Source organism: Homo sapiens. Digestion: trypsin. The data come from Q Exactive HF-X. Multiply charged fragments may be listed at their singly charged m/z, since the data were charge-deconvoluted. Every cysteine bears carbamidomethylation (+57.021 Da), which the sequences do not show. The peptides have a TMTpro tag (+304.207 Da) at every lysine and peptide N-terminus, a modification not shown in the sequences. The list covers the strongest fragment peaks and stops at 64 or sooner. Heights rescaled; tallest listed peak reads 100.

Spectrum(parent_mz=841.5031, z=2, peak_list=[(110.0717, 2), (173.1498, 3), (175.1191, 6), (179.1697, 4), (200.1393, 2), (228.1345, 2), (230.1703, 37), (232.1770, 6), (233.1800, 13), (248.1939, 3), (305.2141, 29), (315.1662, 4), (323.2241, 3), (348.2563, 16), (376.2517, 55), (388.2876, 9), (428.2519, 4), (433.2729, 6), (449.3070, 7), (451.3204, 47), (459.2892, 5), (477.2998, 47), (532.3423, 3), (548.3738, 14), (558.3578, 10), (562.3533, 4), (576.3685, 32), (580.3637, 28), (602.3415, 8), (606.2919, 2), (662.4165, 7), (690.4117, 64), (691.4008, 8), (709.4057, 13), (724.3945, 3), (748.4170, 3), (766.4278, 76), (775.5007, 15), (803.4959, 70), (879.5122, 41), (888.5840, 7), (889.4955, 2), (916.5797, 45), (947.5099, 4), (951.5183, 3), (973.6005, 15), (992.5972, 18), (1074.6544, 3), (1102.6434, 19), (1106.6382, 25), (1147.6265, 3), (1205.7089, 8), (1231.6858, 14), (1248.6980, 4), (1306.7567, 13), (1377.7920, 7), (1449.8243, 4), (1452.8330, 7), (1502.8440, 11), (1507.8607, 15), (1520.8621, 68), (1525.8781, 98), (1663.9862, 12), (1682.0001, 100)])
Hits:
  ATVNLLGEEK: secure, 99%
Modifications: only the fixed ones | Calculated mass: 1680.9907 Da | Explained intensity: 72% | Species: Homo sapiens | Neutral mass: 1680.992 Da | Residues the ladder does not order: none
Interpreted peaks:
200.14 → internal NL-28
228.13 → internal NL
305.21 → cleaved tag
315.17 → internal TVN
348.26 → a1
376.25 → b1
428.25 → internal TVNL
449.31 → a2
451.32 → y1
459.29 → b2-18
477.30 → b2
548.37 → a3
558.36 → b3-18
562.35 → y2-18
576.37 → b3
580.36 → y2
662.42 → a4
690.41 → b4
691.40 → y3-18
709.41 → y3
748.42 → y4-18
766.43 → y4
775.50 → a5
803.50 → b5
879.51 → y5
888.58 → a6
916.58 → b6
973.60 → b7
992.60 → y6
1074.65 → a8
1102.64 → b8
1106.64 → y7
1205.71 → y8
1231.69 → b9
1306.76 → y9
1682.00 → p